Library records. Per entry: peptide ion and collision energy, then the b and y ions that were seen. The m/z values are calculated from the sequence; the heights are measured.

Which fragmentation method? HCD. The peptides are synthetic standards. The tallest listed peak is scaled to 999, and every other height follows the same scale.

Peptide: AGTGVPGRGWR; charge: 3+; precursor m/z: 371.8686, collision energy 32
129.07,87 "b2"
175.12,283 "y1"
230.11,10 "b3"
287.14,8 "b4"
316.17,37 "y5^2"
361.20,13 "y2"
364.70,999 "y6^2"
414.24,147 "y7^2"
418.22,65 "y3"
442.75,517 "y8^2"
493.27,185 "y9^2"
521.78,287 "y10^2"
574.32,10 "y4"
631.34,8 "y5"
728.40,104 "y6"

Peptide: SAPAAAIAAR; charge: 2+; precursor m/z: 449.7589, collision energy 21
159.08,27 "b2"
175.12,2 "y1"
246.16,5 "y2"
256.13,8 "b3"
286.68,1 "y6^2"
317.19,13 "y3"
327.17,8 "b4"
370.72,999 "y8^2"
398.20,8 "b5"
406.24,8 "y9^2"
430.28,21 "y4"
469.24,4 "b6"
501.31,34 "y5"
572.35,47 "y6"
582.32,1 "b7"
643.39,24 "y7"
653.36,1 "b8"
724.40,1 "b9"
740.44,51 "y8"

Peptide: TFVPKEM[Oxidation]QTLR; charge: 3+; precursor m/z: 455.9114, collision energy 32
175.12,85 "y1"
249.12,300 "b2"
288.20,10 "y2"
348.19,15 "b3"
461.24,141 "y7^2"
509.77,999 "y8^2"
517.31,21 "y4"
559.31,227 "y9^2"
632.84,15 "y10^2"
664.34,40 "y5"
793.39,121 "y6"
921.48,40 "y7"
1018.53,21 "y8"

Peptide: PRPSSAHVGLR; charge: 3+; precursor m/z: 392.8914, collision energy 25
175.12,289 "y1"
254.16,101 "b2"
288.20,26 "y2"
291.18,470 "y5^2"
345.22,783 "y3"
367.19,867 "b7^2"
413.73,27 "y8^2"
416.72,147 "b8^2"
444.29,999 "y4"
445.24,83 "b9^2"
462.26,176 "y9^2"
525.28,120 "b5"
581.35,166 "y5"
596.32,875 "b6"
733.37,130 "b7"

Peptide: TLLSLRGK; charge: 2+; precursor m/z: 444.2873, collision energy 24
147.11,11 "y1"
204.13,12 "y2"
215.14,548 "b2"
280.68,3 "y5^2"
328.22,55 "b3"
337.22,250 "y6^2"
360.24,20 "y3"
371.23,2 "b7^2"
393.76,118 "y7^2"
415.26,10 "b4"
473.32,64 "y4"
528.34,1 "b5"
560.35,435 "y5"
673.44,999 "y6"
684.44,11 "b6"
741.46,4 "b7"
786.52,16 "y7"

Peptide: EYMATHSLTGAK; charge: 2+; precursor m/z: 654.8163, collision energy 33
147.11,866 "y1"
218.15,107 "y2"
275.17,282 "y3"
293.11,999 "b2"
357.20,201 "y7^2"
376.22,278 "y4"
407.72,269 "y8^2"
424.15,225 "b3"
443.24,372 "y9^2"
489.30,187 "y5"
495.19,64 "b4"
508.76,665 "y10^2"
576.34,634 "y6"
590.29,361 "y11^2"
713.39,691 "y7"
814.44,721 "y8"
885.48,929 "y9"
933.41,84 "b8"
1016.52,574 "y10"
1162.52,96 "b11"

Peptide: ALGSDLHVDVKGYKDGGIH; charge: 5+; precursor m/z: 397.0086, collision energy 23
156.08,202 "y1"
185.13,182 "b2"
242.15,5 "b3"
249.62,16 "y5^2"
269.16,9 "y2"
313.67,21 "y6^2"
325.51,44 "y9^3"
326.18,17 "y3"
358.53,999 "y10^3"
383.20,87 "y4"
395.20,14 "y7^2"
396.87,20 "y11^3"
423.71,310 "y8^2"
429.89,56 "y12^3"
454.73,7 "b9^2"
475.58,359 "y13^3"
487.76,138 "y9^2"
498.23,88 "y5"
513.28,247 "y14^3"
537.29,111 "y10^2"
551.62,685 "y15^3"
552.62,55 "b16^3"
580.63,273 "y16^3"
594.80,76 "y11^2"
599.64,476 "y17^3"
626.33,20 "y6"
644.34,96 "y12^2"
712.87,41 "y13^2"
789.39,6 "y7"
826.92,5 "y15^2"
846.41,32 "y8"

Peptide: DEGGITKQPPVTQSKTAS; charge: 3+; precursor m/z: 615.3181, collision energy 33
106.05,123 "y1"
177.09,63 "y2"
245.08,920 "b2"
278.13,49 "y3"
302.10,205 "b3"
311.16,108 "y6^2"
351.18,12 "b7^2"
359.12,590 "b4"
361.69,77 "y7^2"
406.23,145 "y4"
415.21,116 "b8^2"
459.75,122 "y9^2"
463.73,154 "b9^2"
472.20,148 "b5"
493.26,422 "y5"
508.27,999 "y10^2"
512.26,113 "b10^2"
561.79,22 "b11^2"
573.25,122 "b6"
621.32,182 "y6"
636.35,59 "y12^2"
686.88,187 "y13^2"
701.35,158 "b7"
722.37,592 "y7"
743.42,46 "y14^2"
771.93,49 "y15^2"
800.44,320 "y16^2"
821.44,129 "y8"
829.41,812 "b8"
834.43,28 "b16^2"
869.95,22 "b17^2"
918.49,264 "y9"
926.46,40 "b9"
1015.54,770 "y10"
1122.58,38 "b11"
1143.60,34 "y11"
1372.74,17 "y13"

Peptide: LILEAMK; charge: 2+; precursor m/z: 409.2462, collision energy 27
147.11,50 "y1"
227.18,161 "b2"
278.15,81 "y2"
296.16,13 "y5^2"
349.19,159 "y3"
352.70,13 "y6^2"
478.23,109 "y4"
591.32,999 "y5"
704.40,210 "y6"

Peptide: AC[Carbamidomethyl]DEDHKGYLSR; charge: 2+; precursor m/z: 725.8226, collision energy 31
175.12,207 "y1"
232.08,226 "b2"
262.15,143 "y2"
347.10,175 "b3"
375.24,161 "y3"
430.74,417 "y7^2"
488.25,69 "y8^2"
538.30,63 "y4"
552.78,249 "y9^2"
591.17,197 "b5"
595.32,999 "y5"
610.29,277 "y10^2"
690.30,354 "y11^2"
723.41,618 "y6"
728.23,232 "b6"
856.33,378 "b7"
860.47,644 "y7"
913.35,74 "b8"
975.50,212 "y8"
1076.41,97 "b9"
1104.54,96 "y9"
1189.49,80 "b10"
1219.57,288 "y10"

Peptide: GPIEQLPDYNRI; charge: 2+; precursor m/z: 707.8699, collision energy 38
155.08,660 "b2"
268.17,155 "b3"
288.20,33 "y2"
389.20,18 "y6^2"
397.21,102 "b4"
402.25,45 "y3"
525.27,31 "b5"
565.31,517 "y4"
638.35,13 "b6"
680.34,67 "y5"
777.39,999 "y6"
890.47,268 "y7"
1018.53,226 "y8"
1147.57,297 "y9"
1260.66,82 "y10"